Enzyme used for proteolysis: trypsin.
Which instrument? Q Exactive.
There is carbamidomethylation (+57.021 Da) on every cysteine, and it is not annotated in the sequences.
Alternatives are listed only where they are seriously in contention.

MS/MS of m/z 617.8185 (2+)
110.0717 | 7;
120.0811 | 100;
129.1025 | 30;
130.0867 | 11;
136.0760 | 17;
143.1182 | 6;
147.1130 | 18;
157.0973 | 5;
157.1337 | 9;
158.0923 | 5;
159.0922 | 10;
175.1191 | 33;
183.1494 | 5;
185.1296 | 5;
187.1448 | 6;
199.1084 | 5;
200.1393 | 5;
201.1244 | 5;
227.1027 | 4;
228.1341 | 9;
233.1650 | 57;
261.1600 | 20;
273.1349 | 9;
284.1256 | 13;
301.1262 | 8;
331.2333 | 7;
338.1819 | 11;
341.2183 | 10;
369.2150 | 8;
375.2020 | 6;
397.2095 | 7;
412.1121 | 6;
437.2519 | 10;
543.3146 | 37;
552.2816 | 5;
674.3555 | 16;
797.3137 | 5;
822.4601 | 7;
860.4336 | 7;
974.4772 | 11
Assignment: FLNWMPDALK (0.50); or FLNWMPDAIK (0.50)
Precursor neutral mass: 1233.622 Da
Peak labels for the first candidate: immonium F (120.0811); y1-H2O (129.1025); y1-NH3 (130.0867); y1 (147.1130); int. AL-CO (157.1337); immonium W (159.0922); int. AL (185.1296); int. LN-CO (200.1393); int. LN (228.1341); a2 (233.1650); b2 (261.1600); int. PDA (284.1256); y3 (331.2333); b3 (375.2020); int. PDAL (397.2095); y5 (543.3146); y6 (674.3555); y7 (860.4336); y8 (974.4772)